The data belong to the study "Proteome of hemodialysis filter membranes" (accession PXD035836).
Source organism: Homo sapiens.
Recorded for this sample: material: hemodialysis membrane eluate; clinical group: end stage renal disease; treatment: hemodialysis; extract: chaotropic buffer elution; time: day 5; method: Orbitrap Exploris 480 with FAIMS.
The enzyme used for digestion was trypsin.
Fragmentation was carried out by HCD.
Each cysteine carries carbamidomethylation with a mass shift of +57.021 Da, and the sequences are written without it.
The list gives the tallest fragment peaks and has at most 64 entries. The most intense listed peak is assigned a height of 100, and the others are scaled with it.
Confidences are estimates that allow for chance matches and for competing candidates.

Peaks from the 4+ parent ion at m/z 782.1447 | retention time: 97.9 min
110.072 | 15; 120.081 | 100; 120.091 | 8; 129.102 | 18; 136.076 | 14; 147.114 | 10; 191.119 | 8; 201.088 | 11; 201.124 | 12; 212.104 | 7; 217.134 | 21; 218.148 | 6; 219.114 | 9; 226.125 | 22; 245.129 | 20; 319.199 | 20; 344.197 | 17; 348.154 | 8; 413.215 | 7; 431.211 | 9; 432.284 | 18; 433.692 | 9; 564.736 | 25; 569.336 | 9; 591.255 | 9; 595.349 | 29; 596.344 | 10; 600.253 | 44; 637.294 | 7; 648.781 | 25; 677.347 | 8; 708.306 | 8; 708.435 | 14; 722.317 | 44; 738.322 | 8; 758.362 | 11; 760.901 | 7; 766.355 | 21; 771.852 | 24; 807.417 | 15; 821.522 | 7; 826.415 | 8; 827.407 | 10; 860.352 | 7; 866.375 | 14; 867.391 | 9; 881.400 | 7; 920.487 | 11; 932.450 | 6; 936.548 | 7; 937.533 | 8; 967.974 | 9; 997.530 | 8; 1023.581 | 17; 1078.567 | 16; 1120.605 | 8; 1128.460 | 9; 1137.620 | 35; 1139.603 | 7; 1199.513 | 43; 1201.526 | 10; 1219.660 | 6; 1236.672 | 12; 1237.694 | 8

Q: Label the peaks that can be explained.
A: 147.114 [y1 +K], 218.148 [y2 +A], 319.199 [y3 +T], 432.284 [y4 +I], 595.349 [y5 +Y], 708.435 [y6 +I], 821.522 [y7 +L], 936.548 [y8 +D], 1023.581 [y9 +S], 1137.620 [y10 +N], 1236.672 [y11 +V], 431.211 [b4], 591.255 [b5 +C], 738.322 [b6 +F], 866.375 [b7 +Q], 433.692 [b7++], 1128.460 [b9 +FD], 564.736 [b9++], 1199.513 [b10 +A], 600.253 [b10++], 648.781 [b11++ +P], 722.317 [b12++ +F], 771.852 [b13++ +V], 129.102 [y1-H2O], 201.124 [y2-NH3], 1120.605 [y10-NH3], 1219.660 [y11-NH3], 191.119 [int. FA-CO], 201.088 [int. AE], 217.134 [int. PF-CO], 219.114 [int. FA], 245.129 [int. PF], 344.197 [int. PFV], 348.154 [int. FAE], 110.072 [imm(H)], 120.081 [imm(F)], 136.076 [imm(Y)]

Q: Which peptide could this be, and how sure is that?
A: HGHVCFQFDAPFVFAEVNSDLIYITAK
Probability: 90%

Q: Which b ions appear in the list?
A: b4, b5, b6, b7, b9, b10, b11, b12 and b13.

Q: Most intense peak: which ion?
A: The signal at m/z 120.081 corresponds to imm(F), namely the immonium ion of phenylalanine.

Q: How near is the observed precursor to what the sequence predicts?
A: Theory gives m/z 782.1352; the error is then +12.2 ppm.